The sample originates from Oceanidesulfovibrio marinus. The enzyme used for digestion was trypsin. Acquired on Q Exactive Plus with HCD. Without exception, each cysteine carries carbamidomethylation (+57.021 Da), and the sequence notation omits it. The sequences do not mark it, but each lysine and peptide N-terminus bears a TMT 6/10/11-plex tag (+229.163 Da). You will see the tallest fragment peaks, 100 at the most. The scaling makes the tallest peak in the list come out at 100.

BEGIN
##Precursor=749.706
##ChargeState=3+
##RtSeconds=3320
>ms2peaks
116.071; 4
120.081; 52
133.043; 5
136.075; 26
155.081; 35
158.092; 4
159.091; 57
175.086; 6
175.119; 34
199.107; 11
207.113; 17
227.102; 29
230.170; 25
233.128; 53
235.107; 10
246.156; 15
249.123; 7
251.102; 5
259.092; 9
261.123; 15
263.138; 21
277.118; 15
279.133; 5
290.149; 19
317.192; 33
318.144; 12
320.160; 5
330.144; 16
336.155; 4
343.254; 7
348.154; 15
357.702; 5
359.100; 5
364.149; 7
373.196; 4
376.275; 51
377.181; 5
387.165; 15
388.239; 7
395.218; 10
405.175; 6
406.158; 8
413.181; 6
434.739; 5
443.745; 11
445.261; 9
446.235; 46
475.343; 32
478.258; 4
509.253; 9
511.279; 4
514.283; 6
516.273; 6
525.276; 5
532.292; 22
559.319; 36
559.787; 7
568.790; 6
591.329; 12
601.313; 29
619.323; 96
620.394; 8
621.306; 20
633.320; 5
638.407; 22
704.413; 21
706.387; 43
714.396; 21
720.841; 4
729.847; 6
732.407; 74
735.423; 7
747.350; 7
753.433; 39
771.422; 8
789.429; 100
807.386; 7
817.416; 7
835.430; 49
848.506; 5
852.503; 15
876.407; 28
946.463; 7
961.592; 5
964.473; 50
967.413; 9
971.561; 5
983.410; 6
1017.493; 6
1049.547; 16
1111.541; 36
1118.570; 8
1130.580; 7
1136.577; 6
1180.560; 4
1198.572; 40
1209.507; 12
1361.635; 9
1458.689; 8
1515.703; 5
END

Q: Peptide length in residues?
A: Residues: 19.

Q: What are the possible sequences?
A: SAGSSIGPYSFEEFIEAAR, 0.90

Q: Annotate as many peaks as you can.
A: 120.081 -> imm F, 136.075 -> imm Y, 155.081 -> internal GP, 158.092 -> y1-NH3, 175.119 -> y1, 207.113 -> internal SF-CO, 230.170 -> tag ion, 233.128 -> internal PY-CO, 235.107 -> internal SF, 246.156 -> y2, 249.123 -> internal FE-CO, 251.102 -> internal YS, 259.092 -> internal EE, 261.123 -> internal PY, 277.118 -> internal FE, 317.192 -> y3, 318.144 -> internal GPY, 330.144 -> internal PYS-H2O, 348.154 -> internal PYS, 364.149 -> internal SFE, 388.239 -> b2, 405.175 -> internal GPYS, 406.158 -> internal FEE, 445.261 -> b3, 446.235 -> y4, 514.283 -> b4-H2O, 532.292 -> b4, 559.319 -> y5, 591.329 -> a5, 601.313 -> b5-H2O, 619.323 -> b5, 704.413 -> a6, 706.387 -> y6, 714.396 -> b6-H2O, 720.841 -> y12-H2O^2, 729.847 -> y12^2, 732.407 -> b6, 771.422 -> b7-H2O, 789.429 -> b7, 817.416 -> y7-H2O, 835.430 -> y7, 946.463 -> y8-H2O, 964.473 -> y8, 1049.547 -> b9, 1111.541 -> y9, 1118.570 -> b10-H2O, 1136.577 -> b10, 1180.560 -> y10-H2O, 1198.572 -> y10, 1361.635 -> y11, 1458.689 -> y12, 1515.703 -> y13

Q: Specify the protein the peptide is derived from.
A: Trehalose-binding protein (DQK91_15315, A0A6P1ZDQ5), residues 13 to 31; number of other genes with the same peptide: 1.

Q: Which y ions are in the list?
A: y1, y2, y3, y4, y5, y6, y7, y8, y9, y10, y11, y12 and y13.

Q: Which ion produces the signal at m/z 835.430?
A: The peak at m/z 835.430 belongs to y7, i.e. the last 7 residues (EFIEAAR), charge 1+.

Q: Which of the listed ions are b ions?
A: b2, b3, b4, b5, b6, b7, b9 and b10.